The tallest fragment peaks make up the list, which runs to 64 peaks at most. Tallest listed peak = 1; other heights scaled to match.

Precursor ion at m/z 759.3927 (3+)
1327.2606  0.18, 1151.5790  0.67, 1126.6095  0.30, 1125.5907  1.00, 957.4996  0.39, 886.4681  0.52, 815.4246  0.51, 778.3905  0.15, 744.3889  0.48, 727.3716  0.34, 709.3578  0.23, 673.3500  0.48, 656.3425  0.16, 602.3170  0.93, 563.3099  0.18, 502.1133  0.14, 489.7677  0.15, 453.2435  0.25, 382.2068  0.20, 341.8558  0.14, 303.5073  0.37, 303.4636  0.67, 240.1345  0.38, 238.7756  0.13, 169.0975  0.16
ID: NIGSGVGAAPAGGAAPAAAAAAPAAESK
Estimated probability: 0.90
Modified residues: none | Elemental formula: C96H158N30O34 | Mass error: +0.3 ppm | Bonds covered: 9 of 27 | Observed mass: 2275.156 Da | Stretches of unproven order: N1-A8, P10-A15, P16-A17, P23-K28
Matched peaks:
1327.2606  0.18 = none, 1151.5790  0.67 = b15, 1126.6095  0.30 = none, 1125.5907  1.00 = y13, 957.4996  0.39 = y11, 886.4681  0.52 = y10, 815.4246  0.51 = y9, 778.3905  0.15 = none, 744.3889  0.48 = y8, 727.3716  0.34 = b9, 709.3578  0.23 = b9-H2O, 673.3500  0.48 = y7, 656.3425  0.16 = b8, 602.3170  0.93 = y6, 563.3099  0.18 = none, 502.1133  0.14 = none, 489.7677  0.15 = none, 453.2435  0.25 = int. PAAAAA, 382.2068  0.20 = int. PAAAA, 341.8558  0.14 = none, 303.5073  0.37 = none, 303.4636  0.67 = none, 240.1345  0.38 = int. AAP, 238.7756  0.13 = none, 169.0975  0.16 = int. AP

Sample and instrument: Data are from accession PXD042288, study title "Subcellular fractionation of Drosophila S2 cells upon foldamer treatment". The origin of the sample is Drosophila melanogaster. Sample details: material: cultured cells; medium: Schneider's Drosophila medium; time: 48 h. The enzyme used for digestion was trypsin. Mass spectrometer: Q Exactive HF. Fragmentation method: HCD.